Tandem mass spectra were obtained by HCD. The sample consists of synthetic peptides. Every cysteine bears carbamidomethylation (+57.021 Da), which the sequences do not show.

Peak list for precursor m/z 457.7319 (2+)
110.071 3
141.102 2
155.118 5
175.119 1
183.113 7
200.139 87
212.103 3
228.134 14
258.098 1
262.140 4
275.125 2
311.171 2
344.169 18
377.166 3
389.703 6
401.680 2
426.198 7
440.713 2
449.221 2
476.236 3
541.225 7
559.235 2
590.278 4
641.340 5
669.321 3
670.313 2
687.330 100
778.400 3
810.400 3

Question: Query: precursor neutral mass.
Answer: Computed: 913.449 Da. Method: (m/z − 1.00728) × 2.

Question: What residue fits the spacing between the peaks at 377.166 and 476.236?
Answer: Delta = 99.070; match: valine (V) (residue mass 99.068).

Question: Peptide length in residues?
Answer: The peptide has 8 residues.

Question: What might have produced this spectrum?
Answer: NIPNVDDK
Conf.: confident
Other contenders: none close

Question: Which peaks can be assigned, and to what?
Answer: [(262.140, "y2"), (377.166, "y3"), (476.236, "y4"), (590.278, "y5"), (687.330, "y6"), (344.169, "y6++"), (228.134, "b2"), (669.321, "y6-H2O"), (200.139, "a2"), (449.221, "precursor-NH3++"), (212.103, "internal-PN"), (311.171, "internal-PNV"), (426.198, "internal-PNVD"), (541.225, "internal-PNVDD")]

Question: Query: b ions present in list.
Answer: b2.

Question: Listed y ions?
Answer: y2, y3, y4, y5 and y6.

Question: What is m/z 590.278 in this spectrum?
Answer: m/z 590.278 is y5: the last 5 residues (NVDDK), charge 1+.